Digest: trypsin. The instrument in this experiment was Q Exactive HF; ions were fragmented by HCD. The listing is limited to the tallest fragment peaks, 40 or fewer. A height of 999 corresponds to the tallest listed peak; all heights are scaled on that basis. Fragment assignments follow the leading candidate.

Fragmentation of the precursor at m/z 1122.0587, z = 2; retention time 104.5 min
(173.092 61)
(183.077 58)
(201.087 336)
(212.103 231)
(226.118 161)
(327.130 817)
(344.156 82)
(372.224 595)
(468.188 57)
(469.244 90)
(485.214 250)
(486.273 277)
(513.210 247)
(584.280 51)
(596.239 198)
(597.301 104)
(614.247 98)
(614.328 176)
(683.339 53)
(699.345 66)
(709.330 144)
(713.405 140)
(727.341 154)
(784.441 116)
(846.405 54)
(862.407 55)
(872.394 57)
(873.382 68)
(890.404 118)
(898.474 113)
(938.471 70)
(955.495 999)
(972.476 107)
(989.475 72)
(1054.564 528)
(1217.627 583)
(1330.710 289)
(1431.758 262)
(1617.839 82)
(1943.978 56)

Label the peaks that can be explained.
372.224	y3
614.328	y5
898.474	y8
955.495	y9
1054.564	y10
1217.627	y11
1330.710	y12
1431.758	y13
1617.839	y14
1943.978	y17
972.476	y17^2
201.087	b2
469.244	y4-NH3
597.301	y5-NH3
938.471	y9-NH3
183.077	b2-H2O
173.092	a2
212.103	PN internal
226.118	PQ internal
327.130	PND internal
513.210	PNDW internal
727.341	PNDWTL internal

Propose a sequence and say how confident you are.
EAVPNDWTLYVGNAVQNPQK
Reliability: 0.99
Other possibilities: -

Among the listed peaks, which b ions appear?
b2.

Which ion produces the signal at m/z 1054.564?
The peak at m/z 1054.564 comes from y10, that is, the last 10 residues (VGNAVQNPQK), charge 1+.

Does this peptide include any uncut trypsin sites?
Zero.

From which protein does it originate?
Vitellogenin domain-containing protein (GEV33_012923, A0A8J6H863), residues 2734 to 2753 (other genes whose proteins hold it: 1).